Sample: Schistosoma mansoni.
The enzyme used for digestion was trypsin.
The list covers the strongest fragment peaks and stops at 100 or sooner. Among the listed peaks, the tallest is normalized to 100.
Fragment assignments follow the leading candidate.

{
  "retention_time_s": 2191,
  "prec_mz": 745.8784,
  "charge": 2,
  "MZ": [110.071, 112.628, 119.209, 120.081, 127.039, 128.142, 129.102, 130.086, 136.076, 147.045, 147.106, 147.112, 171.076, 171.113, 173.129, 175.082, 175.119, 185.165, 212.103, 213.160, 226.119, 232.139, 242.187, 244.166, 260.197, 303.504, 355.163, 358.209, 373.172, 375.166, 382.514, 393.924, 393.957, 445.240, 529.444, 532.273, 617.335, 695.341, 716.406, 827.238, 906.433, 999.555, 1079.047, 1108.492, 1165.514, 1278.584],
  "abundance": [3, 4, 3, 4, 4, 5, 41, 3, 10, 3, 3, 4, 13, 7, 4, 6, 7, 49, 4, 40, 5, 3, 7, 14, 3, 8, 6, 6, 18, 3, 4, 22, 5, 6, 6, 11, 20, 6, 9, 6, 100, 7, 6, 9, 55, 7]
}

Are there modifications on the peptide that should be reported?
No.

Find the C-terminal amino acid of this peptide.
It is lysine (K).

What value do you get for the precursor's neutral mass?
Neutral mass: 1489.742 Da; formula: (m/z − 1.00728) × 2.

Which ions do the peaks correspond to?
y1-H2O at 129.102 | y1-NH3 at 130.086 | imm(Y) at 136.076 | y1 at 147.112 | int(IG) at 171.113 | a2 at 185.165 | int(PN) at 212.103 | b2 at 213.160 | y2 at 244.166 | y3 at 358.209 | int(IGSD) at 373.172 | int(PNY) at 375.166 | y4 at 445.240 | y5 at 532.273 | y6 at 695.341 | y8 at 906.433 | y10 at 1108.492 | y11 at 1165.514

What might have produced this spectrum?
LVIGSDPNYSSNPK (near certain, 99%)

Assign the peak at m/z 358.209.
The ion observed at m/z 358.209 is y3. It represents the last 3 residues (NPK), charge 1+.

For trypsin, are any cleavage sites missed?
No missed sites.

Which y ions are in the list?
y1, y2, y3, y4, y5, y6, y8, y10 and y11.